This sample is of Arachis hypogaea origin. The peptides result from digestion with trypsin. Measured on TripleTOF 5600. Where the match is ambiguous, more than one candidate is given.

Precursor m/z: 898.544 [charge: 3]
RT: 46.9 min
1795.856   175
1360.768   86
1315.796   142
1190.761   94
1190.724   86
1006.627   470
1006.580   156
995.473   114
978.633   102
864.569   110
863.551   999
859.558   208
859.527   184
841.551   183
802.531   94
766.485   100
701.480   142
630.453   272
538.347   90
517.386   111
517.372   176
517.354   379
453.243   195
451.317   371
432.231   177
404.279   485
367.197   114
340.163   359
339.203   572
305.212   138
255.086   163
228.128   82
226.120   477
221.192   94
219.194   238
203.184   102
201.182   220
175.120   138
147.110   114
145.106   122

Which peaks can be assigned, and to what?
y5 = 863.551; b1 = 404.279; int. PQ = 226.120; b7 = 1006.627; y1 = 451.317; int. PQN = 340.163; b3 = 630.453; b6 = 859.558; int. PQNI = 453.243; b6-18 = 841.551; b2 = 517.372; b4 = 701.480; y9 = 1315.796; cleaved tag = 305.212; a7 = 978.633; y4 = 766.485; b9 = 1190.761; b5 = 802.531

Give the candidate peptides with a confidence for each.
(+304.21)-VIIATGFIASTPQNIPTTLK(+304.21)
Confidence: firm

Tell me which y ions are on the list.
y1, y4, y5 and y9.